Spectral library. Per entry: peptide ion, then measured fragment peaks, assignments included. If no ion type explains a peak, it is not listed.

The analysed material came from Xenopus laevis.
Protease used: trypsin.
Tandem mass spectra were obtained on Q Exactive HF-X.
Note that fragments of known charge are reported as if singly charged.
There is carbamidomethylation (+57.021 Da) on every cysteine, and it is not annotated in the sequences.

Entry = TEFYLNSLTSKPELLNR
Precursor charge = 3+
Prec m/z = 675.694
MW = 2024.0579
"m/z","abundance","Annotation"
"203.103","999","a2+"
"231.098","976","b2+"
"741.426","822","y6+"
"1057.601","655","y9+"
"1371.760","562","y12+"
"1794.975","427","y15+"
"136.076","402","immonium Y"
"120.081","374","immonium F"
"1647.907","362","y14+"
"956.555","271","y8+"
"283.144","241","internal-FY-CO"
"311.139","235","internal-FY"
"1257.720","231","y11+"
"378.165","154","b3+"
"102.055","136","immonium E"
"1170.688","122","y10+"
"201.124","109","internal-SL"
"175.119","106","y1+"
"515.330","97","y4+"
"315.166","96","internal-LNS"
"585.846","84","y10++"
"216.134","80","internal-SK"
$$$$
P(correct): 0.99

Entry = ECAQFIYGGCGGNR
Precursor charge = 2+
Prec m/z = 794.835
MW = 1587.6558
"m/z","abundance","Annotation"
"840.341","999","y8+"
"953.426","559","y9+"
"677.278","511","y7+"
"1100.494","496","y10+"
"272.070","220","b2-H2O+"
"1299.589","194","y12+"
"343.107","179","b3-H2O+"
"471.166","169","b4-H2O+"
"290.081","159","b2+"
"1228.554","150","y11+"
"618.234","146","b5-H2O+"
"360.133","137","internal-CAQ"
"200.103","102","internal-AQ"
"101.071","87","immonium Q"
"620.258","73","y6+"
"636.245","68","b5+"
"403.205","53","y4+"
$$$$
P(correct): 0.99

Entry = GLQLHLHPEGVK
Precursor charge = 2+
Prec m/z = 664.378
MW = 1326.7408
"m/z","abundance","Annotation"
"529.298","999","y5+"
"1327.748","997","parent+"
"916.499","733","y8+"
"299.172","508","b3+"
"799.457","452","b7+"
"101.071","428","immonium Q"
"143.118","391","a2+"
"779.441","381","y7+"
"662.399","365","b6+"
"666.357","365","y6+"
"147.113","346","y1+"
"1082.574","299","b10+"
"1029.585","293","y9+"
"303.203","277","y3+"
"129.102","254","y1-H2O+"
"171.113","244","b2+"
"549.314","210","b5+"
"1140.615","189","y10-NH3+"
"110.071","188","immonium H"
"130.086","180","y1-NH3+"
"521.319","144","a5+"
"771.462","144","a7+"
"648.346","140","y6-H2O+"
"383.191","122","internal-PEGV"
"251.150","122","internal-LH"
"284.124","122","internal-PEG"
"1181.641","114","b11+"
"1157.639","90","y10+"
"412.255","71","b4+"
"634.402","70","a6+"
"570.318","69","y10-H2O++"
"513.278","63","b9++"
"515.295","56","y9++"
$$$$
P(correct): 0.99

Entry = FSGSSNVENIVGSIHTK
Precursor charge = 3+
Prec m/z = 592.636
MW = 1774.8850
"m/z","abundance","Annotation"
"120.081","999","immonium F"
"741.424","654","y7+"
"129.102","599","y1-H2O+"
"642.353","526","y6+"
"207.113","309","a2+"
"147.113","268","y1+"
"110.071","205","immonium H"
"385.219","195","y3+"
"102.055","176","immonium E"
"1097.593","170","y10+"
"235.108","144","b2+"
"367.209","136","y3-H2O+"
"968.555","128","y9+"
"854.507","98","y8+"
"723.418","93","y7-H2O+"
"248.161","90","y2+"
"130.086","89","y1-NH3+"
"624.347","86","y6-H2O+"
"244.093","79","internal-EN"
$$$$
P(correct): 0.99